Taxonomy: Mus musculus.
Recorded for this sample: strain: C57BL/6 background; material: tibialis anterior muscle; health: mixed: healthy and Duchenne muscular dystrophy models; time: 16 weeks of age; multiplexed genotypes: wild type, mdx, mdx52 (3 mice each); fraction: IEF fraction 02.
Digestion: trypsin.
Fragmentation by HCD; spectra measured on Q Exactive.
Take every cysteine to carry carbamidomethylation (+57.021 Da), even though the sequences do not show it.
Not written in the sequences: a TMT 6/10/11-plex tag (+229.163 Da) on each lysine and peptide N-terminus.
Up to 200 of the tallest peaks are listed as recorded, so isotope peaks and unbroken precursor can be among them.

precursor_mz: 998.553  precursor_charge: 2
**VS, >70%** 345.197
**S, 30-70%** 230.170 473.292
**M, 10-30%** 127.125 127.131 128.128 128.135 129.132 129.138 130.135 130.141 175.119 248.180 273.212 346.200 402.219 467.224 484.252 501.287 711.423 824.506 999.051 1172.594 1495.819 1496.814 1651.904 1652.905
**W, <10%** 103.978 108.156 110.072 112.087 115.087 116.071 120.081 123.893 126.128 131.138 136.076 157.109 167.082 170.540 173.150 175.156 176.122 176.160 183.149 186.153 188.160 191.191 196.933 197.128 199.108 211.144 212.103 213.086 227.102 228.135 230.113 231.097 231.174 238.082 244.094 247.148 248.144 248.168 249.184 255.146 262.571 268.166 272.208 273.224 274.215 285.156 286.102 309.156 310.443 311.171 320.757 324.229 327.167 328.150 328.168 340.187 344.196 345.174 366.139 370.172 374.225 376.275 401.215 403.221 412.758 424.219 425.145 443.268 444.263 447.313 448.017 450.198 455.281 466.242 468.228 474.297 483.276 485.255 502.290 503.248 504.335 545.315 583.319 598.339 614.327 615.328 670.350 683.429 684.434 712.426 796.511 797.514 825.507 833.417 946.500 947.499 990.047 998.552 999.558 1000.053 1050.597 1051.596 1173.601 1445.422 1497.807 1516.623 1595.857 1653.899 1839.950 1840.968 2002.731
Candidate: N[+0.9840]GVPLLPELYSVPPDR
Chance of being right: 0.99
Formula: C89[13C]4H147N20[15N]O27
Explained intensity: 80%
Cleavages seen: 12 of 15
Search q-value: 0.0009
Residues whose order the peaks leave open: P7-E8, P13-D15
Fragment ions: y1 = 175.119, y4 = 484.252, y5 = 583.319, y6 = 670.350, y7 = 833.417, y8 = 946.500, y10 = 1172.594, y13 = 1495.819, y15 = 1651.904, b1 = 345.197, b2 = 402.219, b3 = 501.287, b4 = 598.339, b5 = 711.423, b6 = 824.506, b8 = 1050.597, y1-H2O = 157.109, y3-NH3 = 370.172, y4-H2O = 466.242, y4-NH3 = 467.224, b3-H2O = 483.276, a2 = 374.225, a3 = 473.292, a5 = 683.429, a6 = 796.511, parent++ = 998.552, int(PL-CO) = 183.149, int(VP) = 197.128, int(PE-CO) = 199.108, int(PL) = 211.144, int(PD) = 213.086, int(PE) = 227.102, int(PLL) = 324.229, int(LPE) = 340.187, int(PELY) = 503.248, Imm-R-NH3 = 112.087, Imm-Y = 136.076, tag ion = 230.170, reporter ion = 126.128, reporter ion = 127.125, reporter ion = 127.131, reporter ion = 128.128, reporter ion = 128.135, reporter ion = 129.132, reporter ion = 129.138, reporter ion = 130.135, reporter ion = 130.141, reporter ion = 131.138, y1 M+1 = 176.122, tag ion M+1 = 231.174, b1 M+1 = 346.200, b2 M+1 = 403.221, y4-NH3 M+1 = 468.228, a3 M+1 = 474.297, y4 M+1 = 485.255, b3 M+1 = 502.290, a5 M+1 = 684.434, b5 M+1 = 712.426, a6 M+1 = 797.514, b6 M+1 = 825.507, y8 M+1 = 947.499, parent++ M+1 = 999.051, parent++ M+2 = 999.558, parent++ M+3 = 1000.053, b8 M+1 = 1051.596, y10 M+1 = 1173.601, y13 M+1 = 1496.814, y13 M+2 = 1497.807, y15 M+1 = 1652.905, y15 M+2 = 1653.899